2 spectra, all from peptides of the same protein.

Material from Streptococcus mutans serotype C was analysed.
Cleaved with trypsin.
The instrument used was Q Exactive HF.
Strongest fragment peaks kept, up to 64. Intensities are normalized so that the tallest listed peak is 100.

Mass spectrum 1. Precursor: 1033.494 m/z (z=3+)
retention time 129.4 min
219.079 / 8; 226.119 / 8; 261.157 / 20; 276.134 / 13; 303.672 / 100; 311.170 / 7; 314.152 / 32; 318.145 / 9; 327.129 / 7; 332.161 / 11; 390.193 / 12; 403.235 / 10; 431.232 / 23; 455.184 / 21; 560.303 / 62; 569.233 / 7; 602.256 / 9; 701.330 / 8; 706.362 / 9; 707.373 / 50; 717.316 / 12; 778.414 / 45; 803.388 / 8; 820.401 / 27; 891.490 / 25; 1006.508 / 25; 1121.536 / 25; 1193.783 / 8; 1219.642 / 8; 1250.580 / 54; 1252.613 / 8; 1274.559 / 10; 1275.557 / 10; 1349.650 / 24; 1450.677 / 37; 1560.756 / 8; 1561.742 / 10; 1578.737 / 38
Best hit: ISMVFQNPDNQFVGATVEDDIAFGLENK (prob. 0.99)
Peaks accounted for: 261.157 = y2, 390.193 = y3, 560.303 = y5, 707.373 = y6, 778.414 = y7, 891.490 = y8, 1006.508 = y9, 1121.536 = y10, 1250.580 = y11, 1349.650 = y12, 1450.677 = y13, 1578.737 = y15, 332.161 = b3, 431.232 = b4, 706.362 = b6, 820.401 = b7, 1274.559 = b11, 1560.756 = y15-H2O, 1561.742 = y15-NH3, 314.152 = b3-H2O, 803.388 = b7-NH3, 403.235 = a4, 219.079 = int SM, 276.134 = int FQ, 318.145 = int SMV, 327.129 = int NPD, 455.184 = int QNPD, 602.256 = int PDNQF, 1275.557 = b11+i

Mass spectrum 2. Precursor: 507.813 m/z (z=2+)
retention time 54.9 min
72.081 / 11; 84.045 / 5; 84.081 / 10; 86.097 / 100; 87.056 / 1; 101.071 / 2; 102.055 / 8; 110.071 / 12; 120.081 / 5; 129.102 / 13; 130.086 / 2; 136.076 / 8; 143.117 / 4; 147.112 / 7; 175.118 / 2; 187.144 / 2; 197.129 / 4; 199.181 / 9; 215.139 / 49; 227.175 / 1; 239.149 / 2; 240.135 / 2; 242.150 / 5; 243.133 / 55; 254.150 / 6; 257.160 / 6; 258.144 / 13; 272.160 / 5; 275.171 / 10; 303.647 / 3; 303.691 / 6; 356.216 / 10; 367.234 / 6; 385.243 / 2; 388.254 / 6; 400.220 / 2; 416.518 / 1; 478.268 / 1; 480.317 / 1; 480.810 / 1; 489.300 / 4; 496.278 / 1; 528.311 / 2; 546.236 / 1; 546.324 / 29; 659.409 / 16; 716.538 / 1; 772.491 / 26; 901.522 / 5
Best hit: LELIGTIQK (prob. 0.99)
Peaks accounted for: 147.112 = y1, 275.171 = y2, 388.254 = y3, 489.300 = y4, 546.324 = y5, 659.409 = y6, 772.491 = y7, 901.522 = y8, 243.133 = b2, 356.216 = b3, 129.102 = y1-H2O, 130.086 = y1-NH3, 257.160 = y2-H2O, 258.144 = y2-NH3, 528.311 = y5-H2O, 215.139 = a2, 199.181 = int LI-CO, 227.175 = int LI, 242.150 = int IQ, 254.150 = int IGT-H2O, 272.160 = int IGT, 385.243 = int LIGT, 400.220 = int GTIQ, 84.045 = E-H2O immonium, 84.081 = K-NH3 immonium, 86.097 = L/I immonium, 101.071 = Q immonium, 102.055 = E immonium

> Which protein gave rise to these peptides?
Energy-coupling factor transporter ATP-binding protein EcfA1 (ecfA1, Q8DRR9).

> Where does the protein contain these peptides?
ISMVFQNPDNQFVGATVEDDIAFGLENK (84-111), LELIGTIQK (178-186).

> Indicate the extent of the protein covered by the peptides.
Sequence coverage is 13% (37 of 280 residues).